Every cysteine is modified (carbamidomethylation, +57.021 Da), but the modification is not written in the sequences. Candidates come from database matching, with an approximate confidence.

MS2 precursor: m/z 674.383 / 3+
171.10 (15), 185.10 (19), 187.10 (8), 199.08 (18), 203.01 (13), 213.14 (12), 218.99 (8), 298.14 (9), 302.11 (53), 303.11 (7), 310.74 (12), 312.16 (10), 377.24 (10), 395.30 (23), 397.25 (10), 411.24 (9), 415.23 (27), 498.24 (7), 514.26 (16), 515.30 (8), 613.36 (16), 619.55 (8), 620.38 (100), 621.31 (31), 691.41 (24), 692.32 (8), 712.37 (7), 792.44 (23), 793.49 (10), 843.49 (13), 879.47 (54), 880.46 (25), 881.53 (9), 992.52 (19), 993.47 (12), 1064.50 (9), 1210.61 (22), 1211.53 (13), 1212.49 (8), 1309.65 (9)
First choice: SDVLVVVVSMLSTAPQPIR(+10)
Estimated confidence: near certain, 99%
Elemental formula: C83[13C]6H155N19[15N]4O27S; Calculated mass: 2020.1266 Da; Share of listed intensity explained: 76%; Bonds covered: 15 of 18; From protein: ADP-ribosylation factor-binding protein GGA1 (GGA1, Q9UJY5); Residues: 538-556; Measured neutral mass: 2020.127 Da
Marked peaks: y1 185.10, b2 203.01, y2 298.14, b3 302.11, y5^2+ 310.74, y3-H2O 377.24, y3 395.30, b4 415.23, b5 514.26, b6 613.36, y5 620.38, y5 M+1 621.31, y6 691.41, y6 M+1 692.32, b7 712.37, y7 792.44, y8 879.47, y8 M+1 880.46, y9 992.52, y9 M+1 993.47, y11 1210.61, y11 M+1 1211.53, y12 1309.65

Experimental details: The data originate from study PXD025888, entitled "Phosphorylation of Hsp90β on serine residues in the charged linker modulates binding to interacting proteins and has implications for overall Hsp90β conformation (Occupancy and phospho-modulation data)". Sample organism: Homo sapiens. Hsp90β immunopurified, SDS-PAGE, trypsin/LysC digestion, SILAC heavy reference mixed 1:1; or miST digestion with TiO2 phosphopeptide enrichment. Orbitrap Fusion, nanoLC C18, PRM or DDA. Tandem mass spectra were obtained on Orbitrap Fusion. Expect fragment mass errors of up to 0.5 m/z.